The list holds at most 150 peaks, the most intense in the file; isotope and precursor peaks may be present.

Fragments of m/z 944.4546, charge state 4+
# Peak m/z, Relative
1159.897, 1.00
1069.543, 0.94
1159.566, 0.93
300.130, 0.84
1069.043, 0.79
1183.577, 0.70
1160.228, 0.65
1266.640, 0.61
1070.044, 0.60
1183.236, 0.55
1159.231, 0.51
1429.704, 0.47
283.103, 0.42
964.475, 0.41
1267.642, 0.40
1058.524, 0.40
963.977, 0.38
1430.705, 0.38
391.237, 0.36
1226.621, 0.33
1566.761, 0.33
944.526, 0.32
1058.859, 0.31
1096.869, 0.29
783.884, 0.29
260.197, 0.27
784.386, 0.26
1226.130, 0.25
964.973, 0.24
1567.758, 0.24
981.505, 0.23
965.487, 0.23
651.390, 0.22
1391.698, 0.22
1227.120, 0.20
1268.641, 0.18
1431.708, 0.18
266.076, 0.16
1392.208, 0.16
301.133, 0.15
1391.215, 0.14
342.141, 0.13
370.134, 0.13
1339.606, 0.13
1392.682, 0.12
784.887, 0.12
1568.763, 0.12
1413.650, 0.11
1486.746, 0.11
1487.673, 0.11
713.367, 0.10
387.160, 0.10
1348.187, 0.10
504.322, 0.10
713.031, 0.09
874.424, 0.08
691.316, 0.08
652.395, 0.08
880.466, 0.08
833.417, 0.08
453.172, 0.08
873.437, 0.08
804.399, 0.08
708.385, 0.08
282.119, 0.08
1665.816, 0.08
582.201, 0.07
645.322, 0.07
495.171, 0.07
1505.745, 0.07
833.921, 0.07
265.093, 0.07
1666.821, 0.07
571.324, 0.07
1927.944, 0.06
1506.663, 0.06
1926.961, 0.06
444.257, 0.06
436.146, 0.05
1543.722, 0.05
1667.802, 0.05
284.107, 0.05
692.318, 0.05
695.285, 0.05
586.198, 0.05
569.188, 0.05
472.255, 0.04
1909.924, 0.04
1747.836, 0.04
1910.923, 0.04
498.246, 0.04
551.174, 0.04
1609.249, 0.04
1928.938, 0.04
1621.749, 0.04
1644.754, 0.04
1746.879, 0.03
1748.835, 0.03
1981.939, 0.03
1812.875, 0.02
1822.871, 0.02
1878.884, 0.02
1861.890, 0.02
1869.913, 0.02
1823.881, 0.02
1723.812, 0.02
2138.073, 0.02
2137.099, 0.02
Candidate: NNASTDYDLSDKSINPLGGFVHYGEVTNDFIMLK, 0.99
Formula: C167H252N42O56S; Monoisotopic mass: 3773.7883 Da; Precursor mass error: +0.3 ppm; Share of listed intensity explained: 72%; Residues the ladder does not order: N1-A3, T5-K12, S13-N15, P16-L17, G19-F20, G24-V26, N28-D29, L33-K34
Assignments: 260.197 y2; 282.119 b3-H2O; 283.103 b3-NH3; 284.107 b3-NH3 iso1; 300.130 b3; 301.133 b3 iso1; 370.134 b4-NH3; 387.160 b4; 391.237 y3; 472.255 internal PLGGF; 495.171 internal TDYD; 504.322 y4; 571.324 internal PLGGFV; 651.390 y5; 652.395 y5 iso1; 713.031 y19+++; 713.367 y19+++ iso1; 783.884 y13++; 784.386 y13++ iso1; 784.887 y13++ iso2; 833.417 y14++; 833.921 y14++ iso1; 880.466 y7; 963.977 y17++; 964.475 y17++ iso1; 964.973 y17++ iso2; 981.505 y8; 1069.043 y19++; 1069.543 y19++ iso1; 1070.044 y19++ iso2; 1159.231 y31+++; 1159.566 y31+++ iso1; 1159.897 y31+++ iso2; 1160.228 y31+++ iso3; 1226.130 y22++; 1226.621 y22++ iso1; 1227.120 y22++ iso2; 1266.640 y11; 1267.642 y11 iso1; 1268.641 y11 iso2; 1339.606 b25-NH3++; 1429.704 y12; 1430.705 y12 iso1; 1431.708 y12 iso2; 1506.663 b14-H2O; 1566.761 y13; 1567.758 y13 iso1; 1568.763 y13 iso2; 1665.816 y14; 1666.821 y14 iso1; 1869.913 y16; 1909.924 y17-NH3; 1910.923 y17-NH3 iso1; 1926.961 y17; 2137.099 y19

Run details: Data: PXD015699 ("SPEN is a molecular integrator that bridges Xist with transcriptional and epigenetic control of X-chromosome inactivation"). The biological material was derived from Mus musculus. Sample conditions: material: nuclear extract; extract: GFP-trap immunoprecipitate. The enzyme used for digestion was trypsin. Acquisition details: instrument Q Exactive HF-X, fragmentation HCD.